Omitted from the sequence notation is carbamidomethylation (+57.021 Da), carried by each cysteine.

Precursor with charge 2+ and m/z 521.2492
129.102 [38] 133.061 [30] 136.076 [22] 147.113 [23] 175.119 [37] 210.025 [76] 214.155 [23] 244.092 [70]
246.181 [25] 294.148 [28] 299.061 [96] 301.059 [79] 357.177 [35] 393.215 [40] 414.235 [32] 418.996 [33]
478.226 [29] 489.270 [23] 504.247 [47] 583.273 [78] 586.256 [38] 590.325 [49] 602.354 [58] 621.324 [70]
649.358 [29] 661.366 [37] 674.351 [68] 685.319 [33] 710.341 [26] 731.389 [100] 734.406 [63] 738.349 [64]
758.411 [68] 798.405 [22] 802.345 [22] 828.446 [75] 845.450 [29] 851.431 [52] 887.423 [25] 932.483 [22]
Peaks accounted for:
y1 +K: 147.113
y2 +M(+15.99): 294.148
y4 +EY: 586.256
y5 +V: 685.319
y6 +L: 798.405
b2 +DQ: 244.092
b3 +L: 357.177
y1-18: 129.102
y3-64: 393.215
y5-64: 621.324
y6-64: 734.406
Imm-Y: 136.076
Peptide call: DQLVEYM(+15.99)K (90%)
Calculated mass: 1040.4848 Da; Intensity explained: 27%; Measured neutral mass: 1040.484 Da

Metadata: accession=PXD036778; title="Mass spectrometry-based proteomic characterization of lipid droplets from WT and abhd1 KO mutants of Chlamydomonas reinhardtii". Sample from Chlamydomonas reinhardtii. Recorded for this sample: material: isolated lipid droplets; treatment: nitrogen starvation; genotype: wild type. Digestion enzyme: trypsin. The spectra were recorded on Q Exactive HF.